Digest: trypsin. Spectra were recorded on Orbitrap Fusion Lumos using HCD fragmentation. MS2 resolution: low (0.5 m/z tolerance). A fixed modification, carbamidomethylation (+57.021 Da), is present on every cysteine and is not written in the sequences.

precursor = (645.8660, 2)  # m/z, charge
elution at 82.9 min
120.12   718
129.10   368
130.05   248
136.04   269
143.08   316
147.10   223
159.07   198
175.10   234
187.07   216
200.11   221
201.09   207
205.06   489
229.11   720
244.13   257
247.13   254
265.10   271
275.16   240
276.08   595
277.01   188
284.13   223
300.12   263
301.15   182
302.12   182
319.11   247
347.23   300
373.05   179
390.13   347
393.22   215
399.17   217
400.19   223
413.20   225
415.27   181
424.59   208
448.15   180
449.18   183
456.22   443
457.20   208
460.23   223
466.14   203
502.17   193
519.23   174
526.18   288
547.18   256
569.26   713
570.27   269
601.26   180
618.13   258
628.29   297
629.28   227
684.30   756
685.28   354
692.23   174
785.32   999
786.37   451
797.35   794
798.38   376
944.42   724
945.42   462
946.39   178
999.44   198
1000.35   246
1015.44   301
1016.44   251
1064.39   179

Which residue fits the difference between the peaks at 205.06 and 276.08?
The interval measures 71.02 and matches alanine (A), residue mass 71.04.

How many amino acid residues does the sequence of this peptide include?
Number of residues: 12.

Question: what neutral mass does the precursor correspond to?
Applying (m/z − 1.00728) × 2 yields 1289.717 Da.

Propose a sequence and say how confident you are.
{"FGAAFIDIPLAR": 0.99}

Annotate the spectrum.
175.10 -> y1, 456.22 -> y4, 569.26 -> y5, 684.30 -> y6, 797.35 -> y7, 399.17 -> y7^2, 944.42 -> y8, 1015.44 -> y9, 205.06 -> b2, 276.08 -> b3, 347.23 -> b4, 187.07 -> b2-18, 319.11 -> a4, 466.14 -> a5, 570.27 -> y5+i, 685.28 -> y6+i, 798.38 -> y7+i, 945.42 -> y8+i

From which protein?
Uncharacterized protein (A0A913YUF0), residues 732 to 743 (not unique: other genes encoding it, 1).

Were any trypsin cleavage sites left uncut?
No missed sites.

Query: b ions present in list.
b2, b3 and b4.

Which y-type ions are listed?
y1, y4, y5, y6, y7, y8 and y9.